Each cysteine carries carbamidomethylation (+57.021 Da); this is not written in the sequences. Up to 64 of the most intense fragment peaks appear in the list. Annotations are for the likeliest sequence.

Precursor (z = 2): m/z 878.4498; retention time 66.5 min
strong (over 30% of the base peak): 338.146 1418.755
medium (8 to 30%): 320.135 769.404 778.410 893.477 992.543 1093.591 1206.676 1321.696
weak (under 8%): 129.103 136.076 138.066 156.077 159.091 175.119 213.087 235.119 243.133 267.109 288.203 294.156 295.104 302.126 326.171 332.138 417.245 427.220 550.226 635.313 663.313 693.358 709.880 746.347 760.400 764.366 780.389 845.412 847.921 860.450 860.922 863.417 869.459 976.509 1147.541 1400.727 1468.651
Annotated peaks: 175.119 [y1]; 213.087 [PD internal]; 235.119 [HP internal]; 243.133 [EL internal]; 267.109 [EH internal]; 288.203 [y2]; 320.135 [b3-H2O]; 326.171 [PDL internal]; 338.146 [b3]; 417.245 [y3]; 427.220 [PDLT internal]; 550.226 [b5]; 635.313 [a6]; 663.313 [b6]; 693.358 [y5]; 709.880 [y12++]; 746.347 [b7-H2O]; 764.366 [b7]; 769.404 [y13-H2O++]; 778.410 [y13++]; 780.389 [y6]; 845.412 [b8-H2O]; 893.477 [y7]; 976.509 [b9]; 992.543 [y8]; 1093.591 [y9]; 1206.676 [y10]; 1321.696 [y11]; 1418.755 [y12]
Peptide: AEHPDLTVLSFEELR 0.99
Formula: C78H122N20O26
Calculated mass: 1754.8839 Da
Precursor mass error: +0.6 ppm
Intensity explained: 90%
From protein: AMP-dependent synthetase/ligase domain-containing protein (SMACR_06345, A0A8S8ZZZ0)
Location: 232-246
Protein's organism: Sordaria macrospora
Residues whose order the peaks leave open: A1-E2, F11-E12

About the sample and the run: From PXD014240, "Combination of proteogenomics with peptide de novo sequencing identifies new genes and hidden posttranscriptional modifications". Organism(s): Sordaria macrospora. The proteins underwent trypsin digestion.